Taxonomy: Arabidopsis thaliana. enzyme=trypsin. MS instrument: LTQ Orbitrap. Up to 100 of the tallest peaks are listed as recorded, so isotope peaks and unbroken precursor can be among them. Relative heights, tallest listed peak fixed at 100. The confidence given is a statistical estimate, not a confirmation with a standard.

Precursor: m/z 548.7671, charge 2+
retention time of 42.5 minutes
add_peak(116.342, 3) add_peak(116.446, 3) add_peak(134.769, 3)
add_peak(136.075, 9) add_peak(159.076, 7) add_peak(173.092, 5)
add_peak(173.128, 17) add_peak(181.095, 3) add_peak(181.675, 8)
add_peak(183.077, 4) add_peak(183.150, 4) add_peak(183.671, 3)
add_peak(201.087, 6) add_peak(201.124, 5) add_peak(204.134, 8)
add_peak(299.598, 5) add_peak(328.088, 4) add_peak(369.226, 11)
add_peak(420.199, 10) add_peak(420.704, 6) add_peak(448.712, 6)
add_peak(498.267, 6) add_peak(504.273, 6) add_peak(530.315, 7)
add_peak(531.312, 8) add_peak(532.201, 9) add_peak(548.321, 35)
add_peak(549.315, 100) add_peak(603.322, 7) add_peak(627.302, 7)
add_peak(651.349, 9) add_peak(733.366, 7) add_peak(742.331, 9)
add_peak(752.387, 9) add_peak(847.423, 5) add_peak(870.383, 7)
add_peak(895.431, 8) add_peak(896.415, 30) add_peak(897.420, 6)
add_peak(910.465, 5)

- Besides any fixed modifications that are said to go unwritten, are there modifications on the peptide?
  Nope.

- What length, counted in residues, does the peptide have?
  Residues: 10.

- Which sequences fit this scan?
  - SLGPDEEPPR	0.99

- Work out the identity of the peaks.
    173.128 a2
  201.124 b2
  369.226 y3
  420.199 y7++
  420.704 y7++ M+1
  448.712 y8++
  498.267 y4
  627.302 y5
  742.331 y6
  896.415 y8
  897.420 y8 M+1